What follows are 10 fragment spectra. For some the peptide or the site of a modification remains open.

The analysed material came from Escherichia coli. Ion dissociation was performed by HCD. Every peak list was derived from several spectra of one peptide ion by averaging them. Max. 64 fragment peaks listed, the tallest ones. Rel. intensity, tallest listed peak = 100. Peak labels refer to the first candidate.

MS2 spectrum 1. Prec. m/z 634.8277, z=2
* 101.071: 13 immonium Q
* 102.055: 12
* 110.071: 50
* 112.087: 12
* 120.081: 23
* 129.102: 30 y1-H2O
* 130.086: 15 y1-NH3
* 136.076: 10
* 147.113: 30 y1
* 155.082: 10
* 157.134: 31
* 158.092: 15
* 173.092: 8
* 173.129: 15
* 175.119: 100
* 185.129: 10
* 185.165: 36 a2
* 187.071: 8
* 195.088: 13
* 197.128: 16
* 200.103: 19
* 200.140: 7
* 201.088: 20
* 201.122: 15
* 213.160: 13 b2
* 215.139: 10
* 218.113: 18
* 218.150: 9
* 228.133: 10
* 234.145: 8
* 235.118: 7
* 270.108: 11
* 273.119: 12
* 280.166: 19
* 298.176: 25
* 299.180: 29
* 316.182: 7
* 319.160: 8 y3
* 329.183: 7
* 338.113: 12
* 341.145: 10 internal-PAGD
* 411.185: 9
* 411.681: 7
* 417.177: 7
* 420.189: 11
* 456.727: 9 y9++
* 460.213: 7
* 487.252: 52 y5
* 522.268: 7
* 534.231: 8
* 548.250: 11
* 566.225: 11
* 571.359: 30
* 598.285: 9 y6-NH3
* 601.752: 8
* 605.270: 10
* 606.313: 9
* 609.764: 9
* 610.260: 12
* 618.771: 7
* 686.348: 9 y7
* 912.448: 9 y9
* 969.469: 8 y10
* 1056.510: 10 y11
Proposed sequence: VLSGPQ(+0.98)AQPAGDK, 0.95 or VLSGPQAQ(+0.98)PAGDK, 0.05
Too few site-determining ions to place the modification firmly.
Mods: deamidation on Q6 | Bonds covered: 7 of 12 | Organism: Escherichia coli | Stretches of unproven order: V1-L2, P5-Q6, A7-Q8, P9-A10, G11-D12

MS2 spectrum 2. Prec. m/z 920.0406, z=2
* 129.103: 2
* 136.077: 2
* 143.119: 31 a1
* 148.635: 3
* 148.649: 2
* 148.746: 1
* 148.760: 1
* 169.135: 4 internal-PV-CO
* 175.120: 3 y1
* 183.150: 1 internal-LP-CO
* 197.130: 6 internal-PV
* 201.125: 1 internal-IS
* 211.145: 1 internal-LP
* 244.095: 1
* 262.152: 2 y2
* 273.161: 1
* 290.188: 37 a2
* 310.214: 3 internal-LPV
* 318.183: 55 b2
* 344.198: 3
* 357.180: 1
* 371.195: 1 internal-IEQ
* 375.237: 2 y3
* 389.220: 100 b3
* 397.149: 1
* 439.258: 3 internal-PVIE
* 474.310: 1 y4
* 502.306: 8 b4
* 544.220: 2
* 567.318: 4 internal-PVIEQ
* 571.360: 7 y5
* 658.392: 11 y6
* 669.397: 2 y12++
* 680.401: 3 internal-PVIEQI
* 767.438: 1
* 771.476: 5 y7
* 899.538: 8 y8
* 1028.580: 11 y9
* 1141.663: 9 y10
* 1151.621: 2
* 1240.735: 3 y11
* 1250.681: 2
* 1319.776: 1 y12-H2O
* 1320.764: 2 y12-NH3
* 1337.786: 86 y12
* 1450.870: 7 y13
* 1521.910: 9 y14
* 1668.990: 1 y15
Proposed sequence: (+57.02)-IFALPVIEQISPVLSR, 0.99
Mods: carbamidomethylation on the N-terminus | Bonds covered: 15 of 15 | Organism: Escherichia coli | Stretches of unproven order: none

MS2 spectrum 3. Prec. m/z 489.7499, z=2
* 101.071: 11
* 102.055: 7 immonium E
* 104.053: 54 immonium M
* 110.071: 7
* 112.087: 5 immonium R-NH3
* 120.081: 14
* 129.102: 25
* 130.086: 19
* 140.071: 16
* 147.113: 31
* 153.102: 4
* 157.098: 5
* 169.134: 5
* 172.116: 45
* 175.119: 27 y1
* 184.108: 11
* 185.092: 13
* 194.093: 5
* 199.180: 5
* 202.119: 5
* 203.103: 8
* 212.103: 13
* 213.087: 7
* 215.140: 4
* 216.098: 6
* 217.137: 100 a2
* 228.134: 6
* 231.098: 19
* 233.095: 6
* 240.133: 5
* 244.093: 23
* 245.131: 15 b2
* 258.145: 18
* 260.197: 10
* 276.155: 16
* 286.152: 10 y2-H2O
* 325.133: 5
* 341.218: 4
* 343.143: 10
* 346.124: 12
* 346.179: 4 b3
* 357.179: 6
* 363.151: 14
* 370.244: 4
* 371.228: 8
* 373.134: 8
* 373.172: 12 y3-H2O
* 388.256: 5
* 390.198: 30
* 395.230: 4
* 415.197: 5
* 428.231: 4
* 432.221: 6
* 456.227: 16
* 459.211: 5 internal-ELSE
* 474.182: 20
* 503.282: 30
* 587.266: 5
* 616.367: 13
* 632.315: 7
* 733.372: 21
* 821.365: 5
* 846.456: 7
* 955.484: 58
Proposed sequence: MITELSER, 0.90
Mods: none | Bonds covered: 3 of 7 | Stretches of unproven order: M1-I2, E4-E7

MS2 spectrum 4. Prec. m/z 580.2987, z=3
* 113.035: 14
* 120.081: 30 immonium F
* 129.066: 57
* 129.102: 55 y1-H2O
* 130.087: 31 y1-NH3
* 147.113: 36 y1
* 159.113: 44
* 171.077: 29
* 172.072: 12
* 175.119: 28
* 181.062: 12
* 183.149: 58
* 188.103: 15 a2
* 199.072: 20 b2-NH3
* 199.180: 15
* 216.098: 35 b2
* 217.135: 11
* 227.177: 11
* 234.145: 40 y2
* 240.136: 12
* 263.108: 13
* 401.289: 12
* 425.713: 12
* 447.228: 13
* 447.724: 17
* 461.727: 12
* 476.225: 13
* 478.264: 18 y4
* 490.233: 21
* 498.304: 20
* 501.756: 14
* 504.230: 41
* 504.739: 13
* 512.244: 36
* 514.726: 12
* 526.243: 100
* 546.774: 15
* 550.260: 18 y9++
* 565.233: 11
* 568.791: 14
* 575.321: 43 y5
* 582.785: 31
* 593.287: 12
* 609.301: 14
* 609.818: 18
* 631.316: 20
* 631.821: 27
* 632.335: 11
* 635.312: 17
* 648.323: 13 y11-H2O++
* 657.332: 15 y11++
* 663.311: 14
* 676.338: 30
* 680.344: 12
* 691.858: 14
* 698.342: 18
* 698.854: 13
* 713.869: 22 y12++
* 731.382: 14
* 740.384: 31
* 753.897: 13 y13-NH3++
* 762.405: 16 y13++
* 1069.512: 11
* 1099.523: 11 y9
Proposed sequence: TNPLLTPFELPPFSK plus a potassium ion in place of a proton (+37.956 Da), site not determined, 0.99
Organism: Escherichia coli

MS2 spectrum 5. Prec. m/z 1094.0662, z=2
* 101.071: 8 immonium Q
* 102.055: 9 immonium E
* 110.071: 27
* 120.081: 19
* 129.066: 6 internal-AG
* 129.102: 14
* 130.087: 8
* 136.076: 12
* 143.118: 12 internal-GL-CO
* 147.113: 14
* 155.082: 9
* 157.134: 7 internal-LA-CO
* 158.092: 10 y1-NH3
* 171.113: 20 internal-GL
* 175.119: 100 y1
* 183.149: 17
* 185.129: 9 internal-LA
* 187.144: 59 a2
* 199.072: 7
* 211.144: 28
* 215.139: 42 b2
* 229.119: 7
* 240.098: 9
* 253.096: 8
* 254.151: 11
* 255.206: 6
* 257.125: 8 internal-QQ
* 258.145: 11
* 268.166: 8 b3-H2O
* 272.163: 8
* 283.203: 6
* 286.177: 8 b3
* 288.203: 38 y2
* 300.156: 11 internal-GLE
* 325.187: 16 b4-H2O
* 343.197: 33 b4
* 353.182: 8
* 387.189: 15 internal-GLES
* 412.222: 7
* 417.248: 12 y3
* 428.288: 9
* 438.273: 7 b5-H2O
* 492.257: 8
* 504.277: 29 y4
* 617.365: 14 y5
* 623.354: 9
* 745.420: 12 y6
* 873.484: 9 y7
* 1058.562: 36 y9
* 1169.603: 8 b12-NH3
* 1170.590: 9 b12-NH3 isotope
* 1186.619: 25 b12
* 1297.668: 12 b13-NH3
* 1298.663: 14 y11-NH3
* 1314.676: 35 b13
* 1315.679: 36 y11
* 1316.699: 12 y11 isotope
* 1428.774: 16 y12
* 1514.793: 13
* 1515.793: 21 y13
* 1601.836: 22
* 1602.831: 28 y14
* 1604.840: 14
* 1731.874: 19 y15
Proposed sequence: TLAGLESSIQ(+0.98)QGQQQLSELR, 0.90 or TLAGLESSIQQ(+0.98)GQQQLSELR, 0.10
Too few site-determining ions to place the modification firmly.
Mods: deamidation on Q10 | Bonds covered: 17 of 19 | Organism: Escherichia coli | Stretches of unproven order: T1-L2, Q10-Q11

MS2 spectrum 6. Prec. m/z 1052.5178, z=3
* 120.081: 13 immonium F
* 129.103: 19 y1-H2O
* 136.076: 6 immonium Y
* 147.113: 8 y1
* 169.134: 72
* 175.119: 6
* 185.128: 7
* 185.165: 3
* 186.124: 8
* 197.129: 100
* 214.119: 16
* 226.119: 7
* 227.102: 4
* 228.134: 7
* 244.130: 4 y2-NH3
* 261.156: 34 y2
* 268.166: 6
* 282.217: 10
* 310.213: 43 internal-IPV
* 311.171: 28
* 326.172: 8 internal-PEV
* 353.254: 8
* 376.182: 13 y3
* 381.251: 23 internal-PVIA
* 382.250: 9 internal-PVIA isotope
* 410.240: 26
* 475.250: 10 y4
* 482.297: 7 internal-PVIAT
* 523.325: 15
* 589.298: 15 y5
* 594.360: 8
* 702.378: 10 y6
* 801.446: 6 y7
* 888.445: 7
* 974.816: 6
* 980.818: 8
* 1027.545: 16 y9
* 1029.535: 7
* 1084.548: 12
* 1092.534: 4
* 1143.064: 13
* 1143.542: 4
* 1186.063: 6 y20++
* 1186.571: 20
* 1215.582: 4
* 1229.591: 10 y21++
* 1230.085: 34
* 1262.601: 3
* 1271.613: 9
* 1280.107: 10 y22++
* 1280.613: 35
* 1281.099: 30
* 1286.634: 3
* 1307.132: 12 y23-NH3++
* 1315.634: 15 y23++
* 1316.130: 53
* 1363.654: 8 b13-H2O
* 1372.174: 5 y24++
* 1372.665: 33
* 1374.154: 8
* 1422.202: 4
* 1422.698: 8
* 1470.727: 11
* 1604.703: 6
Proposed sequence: (+45.99)-GIPVIATSSTC(+57.02)TFALRDEYPEVLNVDNK, 0.90
Mods: methylthio (MMTS) blocking on the N-terminus and carbamidomethylation on C11 | Bonds covered: 13 of 27 | Organism: Escherichia coli | Stretches of unproven order: G1-V4, S9-Y19, P20-E21

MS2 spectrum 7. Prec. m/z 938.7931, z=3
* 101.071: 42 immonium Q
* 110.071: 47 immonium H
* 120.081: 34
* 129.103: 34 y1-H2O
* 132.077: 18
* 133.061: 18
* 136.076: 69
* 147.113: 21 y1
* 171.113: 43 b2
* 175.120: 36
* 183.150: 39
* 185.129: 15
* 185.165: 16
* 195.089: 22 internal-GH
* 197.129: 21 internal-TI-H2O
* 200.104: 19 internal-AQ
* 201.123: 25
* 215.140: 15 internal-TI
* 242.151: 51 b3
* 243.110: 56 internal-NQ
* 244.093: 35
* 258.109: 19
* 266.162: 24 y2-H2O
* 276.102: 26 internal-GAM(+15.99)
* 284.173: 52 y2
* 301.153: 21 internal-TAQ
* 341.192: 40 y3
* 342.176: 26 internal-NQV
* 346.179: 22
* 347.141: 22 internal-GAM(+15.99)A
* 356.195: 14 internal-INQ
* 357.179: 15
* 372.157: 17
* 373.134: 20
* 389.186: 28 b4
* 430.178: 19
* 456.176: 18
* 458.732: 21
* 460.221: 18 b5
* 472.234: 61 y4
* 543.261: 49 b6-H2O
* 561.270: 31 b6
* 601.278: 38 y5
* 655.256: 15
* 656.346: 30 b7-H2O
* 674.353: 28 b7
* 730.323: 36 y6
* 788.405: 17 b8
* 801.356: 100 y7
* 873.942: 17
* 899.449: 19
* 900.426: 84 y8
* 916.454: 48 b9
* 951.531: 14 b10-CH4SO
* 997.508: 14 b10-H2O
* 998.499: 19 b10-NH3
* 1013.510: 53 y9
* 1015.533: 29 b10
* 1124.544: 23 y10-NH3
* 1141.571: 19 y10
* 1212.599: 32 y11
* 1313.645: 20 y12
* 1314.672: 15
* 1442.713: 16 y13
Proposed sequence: LGAM(+15.99)ATINQVIDQ(+0.98)ETAQLVAEEMGHK, 0.99
Mods: oxidation on M4 and deamidation on Q13 | Bonds covered: 22 of 25 | Organism: Escherichia coli | Stretches of unproven order: L1-G2, I11-Q13

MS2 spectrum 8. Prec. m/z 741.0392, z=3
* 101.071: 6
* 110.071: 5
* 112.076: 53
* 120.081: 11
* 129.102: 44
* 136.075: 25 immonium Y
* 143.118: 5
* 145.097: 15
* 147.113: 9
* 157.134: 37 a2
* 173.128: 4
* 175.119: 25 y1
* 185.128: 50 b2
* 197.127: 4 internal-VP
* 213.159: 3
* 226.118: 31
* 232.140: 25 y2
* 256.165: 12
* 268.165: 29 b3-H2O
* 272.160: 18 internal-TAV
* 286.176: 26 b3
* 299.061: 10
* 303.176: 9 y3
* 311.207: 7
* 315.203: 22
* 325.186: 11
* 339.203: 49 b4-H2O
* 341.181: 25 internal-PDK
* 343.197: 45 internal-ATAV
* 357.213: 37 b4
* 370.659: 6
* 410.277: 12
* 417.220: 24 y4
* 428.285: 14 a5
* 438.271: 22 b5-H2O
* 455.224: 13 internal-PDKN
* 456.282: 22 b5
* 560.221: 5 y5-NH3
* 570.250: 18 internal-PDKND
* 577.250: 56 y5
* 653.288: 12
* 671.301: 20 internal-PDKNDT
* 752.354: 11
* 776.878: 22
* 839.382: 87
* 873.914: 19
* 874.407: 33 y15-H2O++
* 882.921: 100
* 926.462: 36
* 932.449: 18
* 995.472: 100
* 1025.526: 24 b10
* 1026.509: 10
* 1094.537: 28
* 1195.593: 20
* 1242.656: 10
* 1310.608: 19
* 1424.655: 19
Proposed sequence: IATAVPDKNDTVKVY(+28.99)C(+57.02)NAGR, 0.99
Mods: nitrosylation on Y15 and carbamidomethylation on C16 | Bonds covered: 10 of 19 | Organism: Escherichia coli | Stretches of unproven order: I1-A2, P6-D10, T11-Y15

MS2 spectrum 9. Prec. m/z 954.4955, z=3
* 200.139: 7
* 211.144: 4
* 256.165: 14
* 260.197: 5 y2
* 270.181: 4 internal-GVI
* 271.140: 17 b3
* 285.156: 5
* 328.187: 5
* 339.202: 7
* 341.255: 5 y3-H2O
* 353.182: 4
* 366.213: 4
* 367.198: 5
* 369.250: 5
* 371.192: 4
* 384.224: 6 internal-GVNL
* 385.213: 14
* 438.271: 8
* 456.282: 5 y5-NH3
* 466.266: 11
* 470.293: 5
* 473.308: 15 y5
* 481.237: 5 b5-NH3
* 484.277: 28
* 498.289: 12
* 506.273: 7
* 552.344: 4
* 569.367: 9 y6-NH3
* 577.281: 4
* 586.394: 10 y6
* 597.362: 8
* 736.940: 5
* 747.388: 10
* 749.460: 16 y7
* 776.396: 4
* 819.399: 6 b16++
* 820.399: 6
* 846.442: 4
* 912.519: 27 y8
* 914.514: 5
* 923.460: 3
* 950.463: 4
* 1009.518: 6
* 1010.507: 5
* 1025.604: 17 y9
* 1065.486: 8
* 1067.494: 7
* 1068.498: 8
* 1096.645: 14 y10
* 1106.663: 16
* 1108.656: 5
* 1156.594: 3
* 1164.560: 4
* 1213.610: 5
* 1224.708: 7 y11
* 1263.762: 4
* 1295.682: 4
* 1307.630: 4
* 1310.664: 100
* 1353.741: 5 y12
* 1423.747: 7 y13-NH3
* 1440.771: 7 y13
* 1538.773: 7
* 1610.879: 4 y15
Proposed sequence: NGVNLF(+0.98)AGDKYAGLSEQALYYIGGVIK, 0.85 or another sequence or form, 0.15
Mods: deamidation on F6 | Bonds covered: 12 of 26 | Organism: Escherichia coli | Stretches of unproven order: N1-V3, N4-A12, G13-L14, G23-V25, I26-K27

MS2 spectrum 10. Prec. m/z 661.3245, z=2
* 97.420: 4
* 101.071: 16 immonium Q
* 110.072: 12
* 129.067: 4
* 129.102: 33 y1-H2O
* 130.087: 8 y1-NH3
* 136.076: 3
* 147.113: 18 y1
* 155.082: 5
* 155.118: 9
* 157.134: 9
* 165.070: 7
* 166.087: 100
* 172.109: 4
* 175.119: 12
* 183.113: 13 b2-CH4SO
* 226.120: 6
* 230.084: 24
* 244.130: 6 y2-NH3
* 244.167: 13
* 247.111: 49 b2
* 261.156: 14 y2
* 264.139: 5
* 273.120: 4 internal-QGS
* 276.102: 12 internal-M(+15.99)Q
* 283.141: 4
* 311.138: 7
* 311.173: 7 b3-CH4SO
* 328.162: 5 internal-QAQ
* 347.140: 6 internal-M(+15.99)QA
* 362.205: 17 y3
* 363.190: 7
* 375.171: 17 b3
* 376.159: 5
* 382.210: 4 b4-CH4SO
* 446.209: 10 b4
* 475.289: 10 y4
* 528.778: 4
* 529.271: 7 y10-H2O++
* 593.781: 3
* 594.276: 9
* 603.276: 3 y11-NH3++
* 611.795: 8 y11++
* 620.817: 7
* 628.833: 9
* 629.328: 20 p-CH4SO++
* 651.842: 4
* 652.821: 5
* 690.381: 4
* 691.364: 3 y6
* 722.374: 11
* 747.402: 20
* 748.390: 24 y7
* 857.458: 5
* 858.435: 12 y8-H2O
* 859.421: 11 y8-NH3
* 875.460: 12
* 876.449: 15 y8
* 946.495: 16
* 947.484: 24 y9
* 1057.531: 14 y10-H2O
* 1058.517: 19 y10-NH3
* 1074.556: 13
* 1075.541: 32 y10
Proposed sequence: VM(+15.99)QAQGSQ(+0.98)LTNK, 0.70 or VM(+15.99)QAQ(+0.98)GSQLTNK, 0.25
Too few site-determining ions to place the modification firmly.
Organism: Escherichia coli